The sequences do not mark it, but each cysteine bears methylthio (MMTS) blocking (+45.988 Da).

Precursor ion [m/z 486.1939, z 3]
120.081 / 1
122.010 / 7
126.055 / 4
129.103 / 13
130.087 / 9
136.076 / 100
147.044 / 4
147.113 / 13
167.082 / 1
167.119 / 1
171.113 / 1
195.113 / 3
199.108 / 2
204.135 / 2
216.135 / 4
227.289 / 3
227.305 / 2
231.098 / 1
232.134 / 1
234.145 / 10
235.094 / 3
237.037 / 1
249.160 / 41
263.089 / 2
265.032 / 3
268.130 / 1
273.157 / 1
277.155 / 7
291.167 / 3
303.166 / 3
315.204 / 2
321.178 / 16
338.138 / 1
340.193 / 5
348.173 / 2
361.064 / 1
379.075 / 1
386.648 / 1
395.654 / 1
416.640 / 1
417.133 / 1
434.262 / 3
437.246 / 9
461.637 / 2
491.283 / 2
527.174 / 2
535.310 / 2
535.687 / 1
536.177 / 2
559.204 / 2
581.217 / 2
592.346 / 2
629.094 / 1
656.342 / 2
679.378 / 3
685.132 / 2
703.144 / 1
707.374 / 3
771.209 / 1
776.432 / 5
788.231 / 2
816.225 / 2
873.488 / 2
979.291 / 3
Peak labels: {"147.11": "y1", "234.15": "y2", "321.18": "y3", "434.26": "y4", "535.31": "y5", "277.16": "b2", "129.10": "y1-H2O", "130.09": "y1-NH3", "216.14": "y2-H2O", "303.17": "y3-H2O", "249.16": "a2", "235.09": "internal IC-CO", "263.09": "internal IC", "136.08": "immonium Y"}
Possible peptides:
1. YICDNQDTISSK and an aluminium ion in place of three protons (+23.958 Da), position not fixed by the fragments: 90%
Species: Bos taurus

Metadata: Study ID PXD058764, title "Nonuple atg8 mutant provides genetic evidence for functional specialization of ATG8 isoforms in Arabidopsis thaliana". Taxon: Arabidopsis thaliana. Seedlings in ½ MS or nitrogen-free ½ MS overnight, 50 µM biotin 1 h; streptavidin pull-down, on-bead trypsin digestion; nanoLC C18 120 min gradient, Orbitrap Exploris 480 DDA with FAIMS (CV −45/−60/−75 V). Protease used: trypsin. The mass spectrometer used was Orbitrap Exploris 480, with HCD as the fragmentation method.